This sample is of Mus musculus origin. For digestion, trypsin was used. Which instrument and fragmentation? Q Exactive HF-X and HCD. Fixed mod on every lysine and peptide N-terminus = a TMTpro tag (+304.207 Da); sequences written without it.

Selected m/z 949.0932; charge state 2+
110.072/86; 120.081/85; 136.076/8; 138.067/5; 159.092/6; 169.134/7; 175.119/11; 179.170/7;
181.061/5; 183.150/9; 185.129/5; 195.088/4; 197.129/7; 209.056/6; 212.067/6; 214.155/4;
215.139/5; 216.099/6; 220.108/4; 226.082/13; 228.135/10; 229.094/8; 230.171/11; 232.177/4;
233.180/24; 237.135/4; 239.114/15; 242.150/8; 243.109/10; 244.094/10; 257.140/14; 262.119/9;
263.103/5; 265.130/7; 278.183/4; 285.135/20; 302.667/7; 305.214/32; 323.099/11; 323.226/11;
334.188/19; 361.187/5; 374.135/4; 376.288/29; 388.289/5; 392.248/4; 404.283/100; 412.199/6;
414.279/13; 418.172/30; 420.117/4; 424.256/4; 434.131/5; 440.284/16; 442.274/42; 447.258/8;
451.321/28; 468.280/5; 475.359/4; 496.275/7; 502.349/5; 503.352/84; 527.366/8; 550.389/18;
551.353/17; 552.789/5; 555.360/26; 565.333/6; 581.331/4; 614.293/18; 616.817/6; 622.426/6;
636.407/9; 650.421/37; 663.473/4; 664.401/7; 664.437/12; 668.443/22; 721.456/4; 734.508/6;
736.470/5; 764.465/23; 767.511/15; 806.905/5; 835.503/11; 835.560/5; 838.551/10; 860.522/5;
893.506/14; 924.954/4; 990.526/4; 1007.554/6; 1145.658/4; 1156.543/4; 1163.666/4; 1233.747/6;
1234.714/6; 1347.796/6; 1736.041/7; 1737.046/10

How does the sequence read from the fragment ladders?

Taking the precursor at m/z 949.0932 with its charge of 2+, we get a neutral mass of 1896.172 Da.

Start at 19.018 (water plus a proton) and follow the y series from the C-terminus:
y1 451.321: +432.303 = K(+304.21)
y2 550.389: +99.068 = V
y3 663.473: +113.084 = L/I
y4 734.508: +71.035 = A
y5 835.560: +101.052 = T
y 1233.747: +398.187 = a stretch of undetermined residues
Intact peptide (MH+) less the final y ion: 663.43 = a stretch of undetermined residues

We read the b series from the N-terminus, starting from a proton (1.007):
b1 404.283: +403.276 = V with the terminal +304.21
b2 551.353: +147.070 = F
b3 664.437: +113.084 = L/I
b4 721.456: +57.019 = G
b5 835.503: +114.047 = N
b 1163.666: +328.163 = a stretch of undetermined residues
b 1234.714: +71.048 = A
b 1347.796: +113.082 = L/I
Mass difference, last b ion to MH+ minus H2O: 531.37 = a gap that could be K(+304.21) + V

Joining the ladders at b 835.503 and y 835.560: 227.12 = a gap that could be A + R, or L/I + N, or Q + V

That gives VFLGN[gap 227.12]TALVK; these steps do not settle the rest. Each L may be isoleucine.

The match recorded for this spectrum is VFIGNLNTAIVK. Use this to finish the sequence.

The gap of 227.12 is LN, calculated 227.127.
Whole peptide: calculated 1896.169 Da, measured 1896.172.

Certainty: 0.99
Ion assignments: F immonium (120.081), cleaved tag (305.214), a1 (376.288), b1 (404.283), y1 (451.321), y2 (550.389), b2 (551.353), y3 (663.473), b3 (664.437), b4 (721.456), y4 (734.508), b5 (835.503), y5 (835.560), b8-H2O (1145.658), b8 (1163.666), y9 (1233.747), b9 (1234.714), b10 (1347.796)